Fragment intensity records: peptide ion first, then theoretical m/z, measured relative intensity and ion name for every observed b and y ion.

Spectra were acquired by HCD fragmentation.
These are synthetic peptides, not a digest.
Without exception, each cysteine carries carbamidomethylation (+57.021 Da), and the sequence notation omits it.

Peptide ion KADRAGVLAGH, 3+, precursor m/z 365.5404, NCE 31
156.08	999	y1
199.11	20	y4(2+)
213.10	420	y2
284.14	210	y3
300.17	10	b6(2+)
349.70	20	b7(2+)
390.73	120	y8(2+)
397.22	100	y4
406.24	30	b8(2+)
441.76	20	b9(2+)
448.24	140	y9(2+)
483.76	829	y10(2+)
496.29	10	y5
542.30	60	b5
553.31	30	y6
599.33	20	b6
624.35	20	y7
698.39	50	b7

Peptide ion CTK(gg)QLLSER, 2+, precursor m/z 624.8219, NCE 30
175.12	260	y1
262.09	180	b2
304.16	120	y2
391.19	839	y3
494.28	230	y7(2+)
504.28	649	y4
544.81	240	y8(2+)
617.36	659	y5
632.28	70	b4
745.42	999	y6
858.45	100	b6
987.56	679	y7
1088.61	100	y8

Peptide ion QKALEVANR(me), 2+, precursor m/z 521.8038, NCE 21
189.13	40	y1
257.16	120	b2
303.18	60	y2
328.20	170	b3
374.21	250	y3
441.28	70	b4
457.77	120	y8(2+)
473.28	340	y4
570.32	60	b5
602.33	460	y5
669.39	20	b6
715.41	370	y6
786.45	999	y7

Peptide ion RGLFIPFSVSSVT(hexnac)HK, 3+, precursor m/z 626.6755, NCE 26
147.11	30	y1
284.17	130	y2
294.19	50	b5(2+)
342.71	280	b6(2+)
416.25	30	b7(2+)
431.22	20	y6(2+)
459.76	110	b8(2+)
474.28	190	b4
480.75	20	y7(2+)
509.30	20	b9(2+)
524.27	30	y8(2+)
552.81	50	b10(2+)
587.37	999	b5
646.33	60	y10(2+)
687.37	50	y4
702.87	20	y11(2+)
774.40	280	y5
831.49	240	b7
861.43	350	y6
918.52	240	b8
960.50	90	y7
1017.59	100	b9
1047.53	100	y8
1290.72	50	b12

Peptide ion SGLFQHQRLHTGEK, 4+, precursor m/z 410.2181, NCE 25
145.06	140	b2
147.11	70	y1
217.62	10	y4(2+)
258.14	50	b3
333.18	30	y3
369.20	40	y9(3+)
411.89	50	y10(3+)
420.74	30	y7(2+)
434.22	50	y4
454.91	90	b12(3+)
460.91	929	y11(3+)
484.77	130	y8(2+)
497.92	30	b13(3+)
498.60	689	y12(3+)
517.61	999	y13(3+)
553.30	330	y9(2+)
571.28	10	y5
602.82	10	b10(2+)
617.33	240	y10(2+)
681.85	40	b12(2+)
684.37	20	y6
690.86	360	y11(2+)

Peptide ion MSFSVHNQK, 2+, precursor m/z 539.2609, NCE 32
147.11	170	y1
219.08	480	b2
263.64	20	y4(2+)
275.17	30	y2
313.17	50	y5(2+)
356.69	210	y6(2+)
366.15	60	b3
389.21	450	y3
430.22	579	y7(2+)
453.18	80	b4
473.74	579	y8(2+)
526.27	849	y4
625.34	320	y5
689.31	90	b6
712.37	999	y6
803.35	20	b7
859.44	769	y7
931.41	30	b8
946.47	949	y8

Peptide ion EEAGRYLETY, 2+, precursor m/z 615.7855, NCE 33
182.08	999	y1
259.09	150	b2
283.13	599	y2
525.25	180	b9(2+)
543.25	100	b5
688.32	400	y5
706.32	90	b6
819.40	200	b7
901.44	200	y7
948.44	769	b8
972.48	639	y8
1049.49	170	b9
1101.52	140	y9

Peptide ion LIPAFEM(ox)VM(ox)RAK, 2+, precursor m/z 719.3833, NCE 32
147.11	32	y1
218.15	21	y2
227.18	107	b2
374.25	32	y3
521.29	32	y4
522.25	75	y8(2+)
557.77	32	y9(2+)
606.30	999	y10(2+)
620.35	32	y5
662.84	21	y11(2+)
767.39	43	y6
896.43	43	y7
1043.50	64	y8
1114.54	21	y9
1211.59	172	y10

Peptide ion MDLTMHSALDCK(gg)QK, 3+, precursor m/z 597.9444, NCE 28
147.11	60	y1
247.07	270	b2
275.17	30	y2
339.17	20	y4(2+)
360.16	30	b3
396.69	30	y5(2+)
408.67	10	b7(2+)
453.23	30	y6(2+)
461.21	10	b4
517.31	50	y3
532.26	10	y8(2+)
600.79	180	y9(2+)
666.31	140	y10(2+)
677.34	140	y4
716.84	300	y11(2+)
773.38	569	y12(2+)
792.37	190	y5
823.36	30	b13(2+)
830.89	999	y13(2+)
887.38	50	b8
905.45	90	y6
976.49	90	y7
1000.46	10	b9
1063.52	160	y8
1115.49	20	b10
1200.58	50	y9

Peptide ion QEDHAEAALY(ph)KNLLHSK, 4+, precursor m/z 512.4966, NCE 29
147.11	110	y1
186.11	30	y3(2+)
234.14	380	y2
255.60	30	b4(2+)
258.11	20	b2
291.12	20	b5(2+)
299.19	20	y5(2+)
355.64	50	b6(2+)
356.21	30	y6(2+)
361.52	30	y8(3+)
371.20	450	y3
373.14	20	b3
391.16	30	b7(2+)
399.21	170	y9(3+)
420.26	80	y7(2+)
422.89	170	y10(3+)
426.68	20	b8(2+)
446.57	100	y11(3+)
484.29	230	y4
510.19	40	b4
541.77	599	y8(2+)
558.95	100	y14(3+)
598.32	999	y9(2+)
633.83	649	y10(2+)
640.31	100	y16(3+)
669.35	549	y11(2+)
711.41	240	y6
733.87	160	y12(2+)
769.39	130	y13(2+)
839.51	80	y7
852.35	20	b8
1082.54	70	y8

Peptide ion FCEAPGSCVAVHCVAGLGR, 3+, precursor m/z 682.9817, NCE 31
175.12	40	y1
232.14	40	y2
308.11	330	b2
402.25	50	y4
435.22	40	y8(2+)
437.15	220	b3
473.28	70	y5
484.76	10	y9(2+)
508.19	80	b4
520.28	20	y10(2+)
569.81	10	y11(2+)
572.35	60	y6
649.83	40	y12(2+)
693.34	60	y13(2+)
721.85	120	y14(2+)
732.38	140	y7
770.38	999	y15(2+)
805.90	190	y16(2+)
869.44	260	y8
870.42	170	y17(2+)
950.43	20	y18(2+)
968.51	110	y9
1039.55	160	y10
1138.61	40	y11
1298.65	20	y12
1442.70	20	y14
1539.75	10	y15

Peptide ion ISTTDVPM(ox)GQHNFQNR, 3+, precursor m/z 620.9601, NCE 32
175.12	60	y1
201.12	260	b2
500.74	60	y8(2+)
564.29	50	y4
574.26	70	y9(2+)
622.78	999	y10(2+)
672.32	150	y11(2+)
678.33	100	y5
729.83	120	y12(2+)
780.35	70	y13(2+)
815.39	100	y6
830.88	90	y14(2+)
874.39	110	y15(2+)
943.45	30	y7
1000.47	90	y8
1244.56	210	y10

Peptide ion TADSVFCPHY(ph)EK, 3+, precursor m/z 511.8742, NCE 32
147.11	70	y1
173.09	330	b2
276.16	30	y2
288.12	80	b3
328.63	40	y4(2+)
377.15	40	y5(2+)
457.17	120	y6(2+)
519.19	200	y3
530.70	240	y7(2+)
580.24	80	y8(2+)
623.75	110	y9(2+)
656.24	230	y4
681.27	140	y10(2+)
753.30	999	y5
913.33	230	y6
1060.40	420	y7
1159.46	30	y8

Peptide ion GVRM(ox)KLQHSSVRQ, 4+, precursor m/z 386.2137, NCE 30
147.08	200	y1
157.10	60	b2
230.62	20	b4(2+)
245.14	30	y4(2+)
288.66	80	y5(2+)
294.67	40	b5(2+)
303.18	330	y2
313.20	180	b3
322.85	130	b8(3+)
351.21	120	b6(2+)
351.86	70	b9(3+)
357.19	250	y6(2+)
361.54	20	y9(3+)
402.25	629	y3
413.89	20	b11(3+)
415.24	60	b7(2+)
421.22	40	y7(2+)
460.23	120	b4
462.59	140	y11(3+)
465.93	60	b12(3+)
477.76	140	y8(2+)
483.77	410	b8(2+)
489.28	999	y4
541.81	40	y9(2+)
570.80	30	b10(2+)
576.31	819	y5
588.33	80	b5
713.37	180	y6
829.47	20	b7
841.43	10	y7